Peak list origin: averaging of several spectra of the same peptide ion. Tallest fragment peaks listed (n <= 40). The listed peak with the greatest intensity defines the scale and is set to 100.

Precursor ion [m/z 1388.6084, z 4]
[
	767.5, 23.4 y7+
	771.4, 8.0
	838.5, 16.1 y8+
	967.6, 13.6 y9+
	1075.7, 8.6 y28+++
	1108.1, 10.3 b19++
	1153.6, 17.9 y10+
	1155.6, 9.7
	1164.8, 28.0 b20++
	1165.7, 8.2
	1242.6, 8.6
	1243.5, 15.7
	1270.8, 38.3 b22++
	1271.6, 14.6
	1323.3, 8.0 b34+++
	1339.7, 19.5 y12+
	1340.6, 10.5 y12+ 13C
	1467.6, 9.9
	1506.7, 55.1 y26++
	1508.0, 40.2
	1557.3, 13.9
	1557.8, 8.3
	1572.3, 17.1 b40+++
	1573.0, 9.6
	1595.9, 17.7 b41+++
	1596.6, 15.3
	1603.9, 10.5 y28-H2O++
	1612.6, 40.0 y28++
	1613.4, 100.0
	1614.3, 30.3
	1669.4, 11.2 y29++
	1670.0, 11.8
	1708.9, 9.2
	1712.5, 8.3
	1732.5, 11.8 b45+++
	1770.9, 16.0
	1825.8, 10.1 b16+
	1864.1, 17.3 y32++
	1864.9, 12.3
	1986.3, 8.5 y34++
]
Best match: IPDEEATKPEGWLDDEPEYIPDPDAEKPEDWDEDMDGEWEAPQIANPK [90%]
Mods: none; Explained intensity: 53%; Bonds covered: 12 of 47; Source protein: Calnexin (Canx, P35565); Position in protein: 313-360; Organism: Rattus norvegicus

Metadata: The biological source of the sample is Rattus norvegicus. The technique used to fragment the peptides was CID. The fragment scans are low resolution (about ±0.5 m/z).